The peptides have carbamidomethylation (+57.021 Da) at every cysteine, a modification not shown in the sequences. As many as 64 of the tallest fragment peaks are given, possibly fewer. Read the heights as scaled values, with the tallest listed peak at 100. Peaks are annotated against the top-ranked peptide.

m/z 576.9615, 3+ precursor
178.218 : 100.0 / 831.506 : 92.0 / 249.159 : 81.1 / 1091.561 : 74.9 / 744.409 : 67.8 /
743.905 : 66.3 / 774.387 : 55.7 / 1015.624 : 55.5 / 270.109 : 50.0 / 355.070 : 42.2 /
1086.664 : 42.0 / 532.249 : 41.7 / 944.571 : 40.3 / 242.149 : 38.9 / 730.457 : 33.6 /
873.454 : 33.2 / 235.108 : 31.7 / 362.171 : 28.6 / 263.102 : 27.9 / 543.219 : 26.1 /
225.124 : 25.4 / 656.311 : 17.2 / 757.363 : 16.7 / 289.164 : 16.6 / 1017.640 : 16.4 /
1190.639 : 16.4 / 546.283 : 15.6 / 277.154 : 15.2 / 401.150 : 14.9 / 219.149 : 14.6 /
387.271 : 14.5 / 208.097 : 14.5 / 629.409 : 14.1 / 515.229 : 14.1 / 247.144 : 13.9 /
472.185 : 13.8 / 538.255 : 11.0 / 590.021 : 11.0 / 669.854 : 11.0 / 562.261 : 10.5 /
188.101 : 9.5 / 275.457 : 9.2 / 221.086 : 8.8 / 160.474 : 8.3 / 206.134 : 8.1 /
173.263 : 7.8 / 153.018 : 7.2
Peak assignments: 289.164 [y2]; 532.249 [y4]; 774.387 [y5]; 873.454 [y6]; 1091.561 [y8]; 546.283 [y8^2+]; 1190.639 [y9]; 277.154 [b2]; 757.363 [y5-NH3]; 249.159 [a2]; 362.171 [int(DFV)]
Rank 1: YLDFVFAVK[GG]NENR
Match probability: 99%
Theoretical neutral mass: 1727.8631 Da; Mass error: -0.3 ppm; Backbone bonds with an ion: 7 of 12; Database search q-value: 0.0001; From protein: Lysosome-associated membrane glycoprotein 2 (LAMP2, P13473); Location: 281-293; Species: Homo sapiens; Observed mass: 1727.863 Da

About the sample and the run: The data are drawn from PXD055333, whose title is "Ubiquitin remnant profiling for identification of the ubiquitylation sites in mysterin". The sample was taken from Homo sapiens. Sample details: strain: HEK293T; material: cells; genotype: mysterin wild type overexpression; extract: K-ε-GG ubiquitin remnant peptide enrichment. Protein digestion was performed with trypsin. The fragmentation method was HCD, and the measurements were made on Orbitrap Fusion Lumos.